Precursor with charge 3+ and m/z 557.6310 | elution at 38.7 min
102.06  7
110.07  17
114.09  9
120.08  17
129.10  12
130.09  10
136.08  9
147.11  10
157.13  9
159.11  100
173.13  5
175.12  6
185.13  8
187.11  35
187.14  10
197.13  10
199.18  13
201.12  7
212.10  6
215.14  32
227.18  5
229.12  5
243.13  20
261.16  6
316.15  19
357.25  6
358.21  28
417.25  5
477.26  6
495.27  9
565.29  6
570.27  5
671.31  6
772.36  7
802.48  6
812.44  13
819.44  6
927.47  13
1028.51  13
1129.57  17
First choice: SVELITTDGFLHPNK
Match confidence: 99%
Other possibilities: n/a
Modified residues: none
Explained intensity: 84%
Backbone bonds with an ion: 10 of 14
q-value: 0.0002
Order not shown by the fragments: S1-V2, G9-L11
Matched peaks: imm(E) (102.06), imm(H) (110.07), imm(F) (120.08), y(1)-H2O (129.10), y(1)-NH3 (130.09), y(1) (147.11), a(2) (159.11), b(2) (187.11), IT-CO internal (187.14), IT-H2O internal (197.13), LI-CO internal (199.18), VE-CO internal (201.12), PN internal (212.10), IT internal (215.14), LI internal (227.18), VE internal (229.12), EL internal (243.13), y(2) (261.16), b(3) (316.15), y(3) (358.21), y(4)-H2O (477.26), y(4) (495.27), y(10)++ (565.29), y(7) (812.44), y(8) (927.47), y(9) (1028.51), y(10) (1129.57)

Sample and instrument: The digesting enzyme was trypsin. The experiment used Q Exactive as its mass spectrometer.